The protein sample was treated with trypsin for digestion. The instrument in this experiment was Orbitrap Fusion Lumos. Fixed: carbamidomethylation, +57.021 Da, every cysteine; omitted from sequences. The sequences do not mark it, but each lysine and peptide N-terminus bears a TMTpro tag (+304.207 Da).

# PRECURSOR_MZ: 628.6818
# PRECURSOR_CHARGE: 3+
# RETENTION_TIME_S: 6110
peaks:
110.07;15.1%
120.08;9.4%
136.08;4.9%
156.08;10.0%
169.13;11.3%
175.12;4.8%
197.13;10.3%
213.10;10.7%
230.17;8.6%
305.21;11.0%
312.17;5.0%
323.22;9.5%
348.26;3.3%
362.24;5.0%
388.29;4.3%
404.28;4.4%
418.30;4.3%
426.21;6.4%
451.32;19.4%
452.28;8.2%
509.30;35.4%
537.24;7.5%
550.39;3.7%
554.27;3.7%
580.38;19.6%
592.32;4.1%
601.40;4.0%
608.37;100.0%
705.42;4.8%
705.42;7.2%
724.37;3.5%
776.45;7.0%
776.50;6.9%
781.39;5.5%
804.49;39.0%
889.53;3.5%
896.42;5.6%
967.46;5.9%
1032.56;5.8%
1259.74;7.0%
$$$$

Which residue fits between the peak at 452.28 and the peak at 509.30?
The observed gap, 57.02, agrees with the residue mass of glycine (G), 57.02.

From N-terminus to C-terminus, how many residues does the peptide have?
A total of 16 residues.

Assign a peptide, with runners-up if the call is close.
- FGVPVIADGGIQNVGH	confident

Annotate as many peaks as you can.
imm H at 110.07; imm F at 120.08; y1 at 156.08; internal-VP-CO at 169.13; internal-VP at 197.13; y2 at 213.10; whole tag at 305.21; y3 at 312.17; y4 at 426.21; b1 at 452.28; b2 at 509.30; y5-NH3 at 537.24; y5 at 554.27; a3 at 580.38; b3 at 608.37; b4 at 705.42; y7 at 724.37; a5 at 776.50; y8 at 781.39; b5 at 804.49; y9 at 896.42; y10 at 967.46